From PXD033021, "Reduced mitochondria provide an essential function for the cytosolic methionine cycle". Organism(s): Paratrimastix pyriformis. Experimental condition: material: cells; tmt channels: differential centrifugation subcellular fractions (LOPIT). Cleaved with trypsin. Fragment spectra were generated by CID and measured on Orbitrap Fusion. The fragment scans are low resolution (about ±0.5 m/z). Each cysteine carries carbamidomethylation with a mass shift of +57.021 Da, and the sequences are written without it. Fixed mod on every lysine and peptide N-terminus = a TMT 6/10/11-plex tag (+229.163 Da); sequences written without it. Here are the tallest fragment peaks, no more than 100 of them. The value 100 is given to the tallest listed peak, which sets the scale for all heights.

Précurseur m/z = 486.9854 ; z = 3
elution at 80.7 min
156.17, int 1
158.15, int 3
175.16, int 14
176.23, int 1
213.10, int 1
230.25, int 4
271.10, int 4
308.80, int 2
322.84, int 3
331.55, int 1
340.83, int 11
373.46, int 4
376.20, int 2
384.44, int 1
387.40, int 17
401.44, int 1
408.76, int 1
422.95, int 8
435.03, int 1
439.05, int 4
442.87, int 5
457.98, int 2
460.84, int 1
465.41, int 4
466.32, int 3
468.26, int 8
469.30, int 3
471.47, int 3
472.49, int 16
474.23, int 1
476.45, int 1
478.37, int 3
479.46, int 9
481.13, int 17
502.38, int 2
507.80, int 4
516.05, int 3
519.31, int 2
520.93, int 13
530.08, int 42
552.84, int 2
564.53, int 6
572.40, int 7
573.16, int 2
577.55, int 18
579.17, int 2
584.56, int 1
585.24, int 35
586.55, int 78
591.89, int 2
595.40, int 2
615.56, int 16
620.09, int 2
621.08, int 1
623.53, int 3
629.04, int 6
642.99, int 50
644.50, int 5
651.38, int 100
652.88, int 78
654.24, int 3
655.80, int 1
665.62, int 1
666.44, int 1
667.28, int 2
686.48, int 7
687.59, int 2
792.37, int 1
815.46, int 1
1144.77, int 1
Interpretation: GKEALTLLR (0.99)
Calculated monoisotopic mass: 1457.9335 Da | Precursor mass error: +0.6 ppm | Matched intensity: 46% | Backbone bonds with an ion: 7 of 8 | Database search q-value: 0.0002 | Observed mass: 1457.934 Da
Ion assignments: [(586.55, "b7++"), (642.99, "b8++"), (530.08, "b6++"), (577.55, "b7-H2O++"), (387.40, "b3++"), (481.13, "precursor-H2O+++"), (615.56, "y5+"), (175.16, "y1+"), (520.93, "b6-H2O++"), (479.46, "b5++"), (422.95, "b4++"), (686.48, "y6+"), (644.50, "b2+"), (158.15, "y1-NH3+"), (322.84, "b2++"), (502.38, "y4+"), (687.59, "y6+ 13C")]